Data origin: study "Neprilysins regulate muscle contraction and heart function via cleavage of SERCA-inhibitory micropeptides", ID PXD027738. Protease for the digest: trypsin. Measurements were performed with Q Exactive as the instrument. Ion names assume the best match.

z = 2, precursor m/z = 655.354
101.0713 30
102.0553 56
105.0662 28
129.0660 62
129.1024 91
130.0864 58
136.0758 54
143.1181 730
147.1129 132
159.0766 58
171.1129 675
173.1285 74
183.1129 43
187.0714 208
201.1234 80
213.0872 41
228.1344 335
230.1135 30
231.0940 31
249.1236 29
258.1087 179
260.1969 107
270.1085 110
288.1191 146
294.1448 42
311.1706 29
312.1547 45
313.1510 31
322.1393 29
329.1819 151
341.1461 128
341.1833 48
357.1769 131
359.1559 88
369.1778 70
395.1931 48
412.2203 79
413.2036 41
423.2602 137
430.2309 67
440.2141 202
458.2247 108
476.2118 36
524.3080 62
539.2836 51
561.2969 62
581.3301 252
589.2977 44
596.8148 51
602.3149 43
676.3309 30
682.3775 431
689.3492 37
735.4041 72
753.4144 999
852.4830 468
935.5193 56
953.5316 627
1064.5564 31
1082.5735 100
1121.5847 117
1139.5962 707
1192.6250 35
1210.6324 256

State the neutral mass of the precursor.
Evaluating 2 × (m/z − 1.00728) gives 1308.693 Da.

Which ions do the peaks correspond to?
147.1129 is y1 +K | 260.1969 is y2 +L | 423.2602 is y3 +Y | 524.3080 is y4 +T | 581.3301 is y5 +G | 682.3775 is y6 +T | 753.4144 is y7 +A | 852.4830 is y8 +V | 953.5316 is y9 +T | 1082.5735 is y10 +E | 1139.5962 is y11 +G | 1210.6324 is y12 +A | 171.1129 is b2 +VA | 228.1344 is b3 +G | 357.1769 is b4 +E | 458.2247 is b5 +T | 129.1024 is y1-H2O | 130.0864 is y1-NH3 | 735.4041 is y7-H2O | 935.5193 is y9-H2O | 1064.5564 is y10-H2O | 1121.5847 is y11-H2O | 561.2969 is y11-H2O++ | 1192.6250 is y12-H2O | 596.8148 is y12-H2O++ | 440.2141 is b5-H2O | 539.2836 is b6-H2O | 143.1181 is a2 | 329.1819 is a4 | 430.2309 is a5 | 101.0713 is internal AG-CO | 129.0660 is internal AG | 159.0766 is internal TG | 173.1285 is internal TV-CO | 183.1129 is internal TV-H2O | 187.0714 is internal GE | 201.1234 is internal TV | 230.1135 is internal ATG | 258.1087 is internal AGE | 270.1085 is internal GET-H2O | 288.1191 is internal GET | 322.1393 is internal GTY | 359.1559 is internal AGET | 102.0553 is E immonium | 136.0758 is Y immonium

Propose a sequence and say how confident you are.
#1 VAGETVATGTYLK - 99%

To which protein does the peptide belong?
RE13370p (Dmel\CG11370, Q9VNS3), residues 71 to 83.

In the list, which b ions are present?
b2, b3, b4 and b5.

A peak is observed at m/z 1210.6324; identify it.
The signal at m/z 1210.6324 corresponds to y12, namely the last 12 residues (AGETVATGTYLK), charge 1+.

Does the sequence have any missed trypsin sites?
Zero.